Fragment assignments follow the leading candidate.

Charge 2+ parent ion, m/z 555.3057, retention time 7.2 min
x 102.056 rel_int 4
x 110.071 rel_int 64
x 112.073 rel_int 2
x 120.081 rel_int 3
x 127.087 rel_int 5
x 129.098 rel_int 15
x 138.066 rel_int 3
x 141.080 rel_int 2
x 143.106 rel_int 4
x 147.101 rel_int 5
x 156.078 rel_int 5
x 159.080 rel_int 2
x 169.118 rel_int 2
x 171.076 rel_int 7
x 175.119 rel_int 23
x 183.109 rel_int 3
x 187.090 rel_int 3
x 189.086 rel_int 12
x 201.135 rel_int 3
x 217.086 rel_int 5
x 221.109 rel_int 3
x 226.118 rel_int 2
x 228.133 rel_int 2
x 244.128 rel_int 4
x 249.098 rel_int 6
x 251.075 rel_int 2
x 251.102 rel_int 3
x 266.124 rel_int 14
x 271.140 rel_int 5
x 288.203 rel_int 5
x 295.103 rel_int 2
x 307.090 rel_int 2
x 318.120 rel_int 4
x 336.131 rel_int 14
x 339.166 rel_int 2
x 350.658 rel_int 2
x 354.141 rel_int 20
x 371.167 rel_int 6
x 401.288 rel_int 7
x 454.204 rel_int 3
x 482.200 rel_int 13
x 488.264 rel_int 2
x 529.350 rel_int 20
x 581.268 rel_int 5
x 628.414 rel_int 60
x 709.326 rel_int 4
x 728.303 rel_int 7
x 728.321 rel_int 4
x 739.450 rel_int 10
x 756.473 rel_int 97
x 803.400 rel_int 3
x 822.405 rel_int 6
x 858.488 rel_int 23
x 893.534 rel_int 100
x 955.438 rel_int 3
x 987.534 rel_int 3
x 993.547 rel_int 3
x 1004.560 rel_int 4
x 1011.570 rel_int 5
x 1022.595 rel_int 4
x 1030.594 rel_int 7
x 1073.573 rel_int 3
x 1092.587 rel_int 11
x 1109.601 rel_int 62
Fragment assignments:
175.119: y(1)
288.203: y(2)
401.288: y(3)
529.350: y(4)
628.414: y(5)
756.473: y(6)
893.534: y(7)
354.141: b(3)
482.200: b(4)
581.268: b(5)
709.326: b(6)
822.405: b(7)
739.450: y(6)-NH3
1004.560: y(8)-H2O
336.131: b(3)-H2O
189.086: a(2)
454.204: a(4)
1109.601: p
228.133: int(QV)
266.124: int(HQ)
102.056: immonium E
110.071: immonium H
Plausible peptides: {"SEHQVQLIR": 0.99}
Elemental formula: C47H80N16O15
Error: -1.9 ppm
Matched intensity: 74%
Backbone bonds with an ion: 7 of 8
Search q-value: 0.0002
Precursor neutral mass: 1108.597 Da
Order not shown by the fragments: S1-E2

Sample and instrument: The digesting enzyme was trypsin.